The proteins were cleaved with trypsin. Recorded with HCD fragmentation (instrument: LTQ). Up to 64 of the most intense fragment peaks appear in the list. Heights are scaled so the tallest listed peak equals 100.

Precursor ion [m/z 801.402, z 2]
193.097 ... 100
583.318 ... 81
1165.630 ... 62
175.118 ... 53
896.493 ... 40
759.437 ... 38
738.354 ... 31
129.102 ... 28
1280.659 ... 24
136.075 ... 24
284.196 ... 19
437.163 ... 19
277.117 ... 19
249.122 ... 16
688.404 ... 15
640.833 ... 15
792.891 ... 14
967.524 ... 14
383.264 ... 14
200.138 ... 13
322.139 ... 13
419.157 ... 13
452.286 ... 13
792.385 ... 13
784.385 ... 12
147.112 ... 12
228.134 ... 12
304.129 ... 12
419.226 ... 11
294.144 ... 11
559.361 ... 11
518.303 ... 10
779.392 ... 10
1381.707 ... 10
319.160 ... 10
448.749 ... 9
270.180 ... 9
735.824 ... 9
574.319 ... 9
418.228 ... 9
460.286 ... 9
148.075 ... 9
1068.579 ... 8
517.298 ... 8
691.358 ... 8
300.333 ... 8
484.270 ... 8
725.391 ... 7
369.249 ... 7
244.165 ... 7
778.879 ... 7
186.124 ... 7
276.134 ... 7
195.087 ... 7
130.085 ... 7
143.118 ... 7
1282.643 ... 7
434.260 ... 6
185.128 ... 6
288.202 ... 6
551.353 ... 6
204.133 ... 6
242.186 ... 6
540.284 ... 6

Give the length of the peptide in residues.
Residues: 14.

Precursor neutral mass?
(m/z − 1.00728) × 2 = 1600.789 Da.

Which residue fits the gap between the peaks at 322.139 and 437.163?
It works out to 115.024, which fits aspartate (D) (residue mass 115.027).

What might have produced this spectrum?
- [+57.0215]-YTDPTAHAEVTAIR [85%]
- something unlisted [15%]

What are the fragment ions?
  175.118 y(1)
  288.202 y(2)
  460.286 y(4)
  559.361 y(5)
  688.404 y(6)
  759.437 y(7)
  896.493 y(8)
  448.749 y(8)++
  967.524 y(9)
  484.270 y(9)++
  1068.579 y(10)
  1165.630 y(11)
  583.318 y(11)++
  1280.659 y(12)
  640.833 y(12)++
  1381.707 y(13)
  691.358 y(13)++
  322.139 b(2)
  437.163 b(3)
  574.319 y(11)-H2O++
  304.129 b(2)-H2O
  419.157 b(3)-H2O
  193.097 a(1)
  294.144 a(2)
  792.385 p-H2O++
  792.891 p-NH3++
  185.128 internal AI
  136.075 imm(Y)

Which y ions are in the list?
y1, y2, y4, y5, y6, y7, y8, y9, y10, y11, y12 and y13.

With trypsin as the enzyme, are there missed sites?
No site was missed.